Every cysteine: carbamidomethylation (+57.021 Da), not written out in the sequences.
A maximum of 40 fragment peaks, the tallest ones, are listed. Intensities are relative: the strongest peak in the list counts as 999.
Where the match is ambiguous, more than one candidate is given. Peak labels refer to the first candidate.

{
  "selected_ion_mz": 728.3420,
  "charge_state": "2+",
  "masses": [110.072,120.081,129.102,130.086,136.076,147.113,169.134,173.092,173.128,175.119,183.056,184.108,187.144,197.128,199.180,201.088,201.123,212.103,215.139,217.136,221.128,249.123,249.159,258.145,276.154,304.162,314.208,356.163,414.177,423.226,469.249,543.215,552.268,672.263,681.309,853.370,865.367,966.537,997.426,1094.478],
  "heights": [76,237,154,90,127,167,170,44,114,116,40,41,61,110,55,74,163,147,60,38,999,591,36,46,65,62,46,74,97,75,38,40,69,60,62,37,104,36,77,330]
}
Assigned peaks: Imm-F 120.081, y1-H2O+ 129.102, y1-NH3+ 130.086, y1+ 147.113, PN-CO internal 184.108, PN internal 212.103, a2+ 221.128, b2+ 249.123, y2-H2O+ 258.145, y2+ 276.154, PNW[Oxidation] internal 414.177, y3+ 423.226, y4+ 552.268, PNW[Oxidation]EE internal 672.263, y5+ 681.309, y6-H2O+ 865.367, y7+ 997.426, y8+ 1094.478
Proposed peptides:
#1 TFIPNW[Oxidation]EEFEK (75%)

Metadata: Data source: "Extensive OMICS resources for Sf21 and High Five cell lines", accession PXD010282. Species in the dataset: Spodoptera frugiperda and Trichoplusia ni. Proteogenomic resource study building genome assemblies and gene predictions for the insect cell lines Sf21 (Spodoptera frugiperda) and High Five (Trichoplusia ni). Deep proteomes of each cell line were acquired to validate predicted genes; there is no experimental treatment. The protein sample was treated with trypsin for digestion. Fragments with a clear isotope pattern were recalculated as singly charged ions.